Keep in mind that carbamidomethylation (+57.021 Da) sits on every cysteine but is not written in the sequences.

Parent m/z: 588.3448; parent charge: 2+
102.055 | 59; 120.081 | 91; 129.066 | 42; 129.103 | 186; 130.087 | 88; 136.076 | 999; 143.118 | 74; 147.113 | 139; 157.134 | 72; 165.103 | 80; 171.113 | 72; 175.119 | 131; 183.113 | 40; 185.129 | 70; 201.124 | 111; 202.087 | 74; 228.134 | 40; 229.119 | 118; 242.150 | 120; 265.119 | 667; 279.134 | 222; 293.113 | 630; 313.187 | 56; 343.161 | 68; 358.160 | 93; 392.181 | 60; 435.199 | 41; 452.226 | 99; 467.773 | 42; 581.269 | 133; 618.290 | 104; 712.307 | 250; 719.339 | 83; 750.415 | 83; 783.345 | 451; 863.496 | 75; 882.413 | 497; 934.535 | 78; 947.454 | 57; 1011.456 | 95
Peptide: AGLALNDKFVK - fairly confident, 90%
Modified residues: none
Elemental formula: C54H90N14O15
Monoisotopic mass: 1174.6710 Da
Bond coverage: 5 of 10
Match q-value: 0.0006
From protein: Glyceraldehyde-3-phosphate dehydrogenase (LOC116300146, A0A6P8I9T7)
Protein positions: 299-309
Precursor neutral mass: 1174.675 Da
Order taken from the database: A1-G2, N6-V10
Peak annotations: immonium F (120.081); b2 (129.066); y1-H2O (129.103); y1-NH3 (130.087); y1 (147.113); b3 (242.150); b4 (313.187); y8++ (467.773); y6 (750.415); y7 (863.496); y8 (934.535)

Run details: Sample organism: Actinia fragacea. Sample conditions: extract: SDT buffer protein extract, trypsin digest. Enzyme used for proteolysis: trypsin. These are HCD spectra acquired on Q Exactive HF.